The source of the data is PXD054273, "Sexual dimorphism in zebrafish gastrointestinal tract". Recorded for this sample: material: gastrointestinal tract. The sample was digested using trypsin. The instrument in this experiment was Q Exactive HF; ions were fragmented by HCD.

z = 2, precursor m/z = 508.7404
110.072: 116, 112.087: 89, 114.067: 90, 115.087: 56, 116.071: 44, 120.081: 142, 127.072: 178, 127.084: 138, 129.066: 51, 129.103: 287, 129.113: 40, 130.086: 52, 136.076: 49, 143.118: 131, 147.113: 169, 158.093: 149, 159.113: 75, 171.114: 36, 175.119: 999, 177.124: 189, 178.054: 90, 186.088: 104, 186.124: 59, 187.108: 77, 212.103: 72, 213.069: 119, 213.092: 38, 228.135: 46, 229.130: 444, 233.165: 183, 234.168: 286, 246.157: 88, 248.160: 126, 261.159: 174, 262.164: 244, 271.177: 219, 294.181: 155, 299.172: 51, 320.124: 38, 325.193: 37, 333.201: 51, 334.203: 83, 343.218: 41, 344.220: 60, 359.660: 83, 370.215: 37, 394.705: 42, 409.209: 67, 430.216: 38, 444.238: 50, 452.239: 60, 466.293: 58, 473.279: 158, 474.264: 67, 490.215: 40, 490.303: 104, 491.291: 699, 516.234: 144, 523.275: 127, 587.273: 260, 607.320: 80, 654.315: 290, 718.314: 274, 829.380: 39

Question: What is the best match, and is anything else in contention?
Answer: {"AGGIMAGM[Oxidation]HR": "confident, 99%"}

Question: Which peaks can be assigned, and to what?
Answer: y1 175.119 | y6-CH4SO 654.315 | y6 718.314 | y5 587.273 | a4 271.177 | a3 158.093 | y4 516.234 | y5-CH4SO 523.275 | H immonium 110.072 | b3 186.088 | R-NH3 immonium 112.087 | y6++ 359.660 | y4-CH4SO 452.239 | b2 129.066 | b4 299.172 | internal GGI 228.135 | R immonium 129.113 | b5 430.216

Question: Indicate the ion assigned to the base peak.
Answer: m/z 175.119 is due to y1, that is, the last residue (R), charge 1+.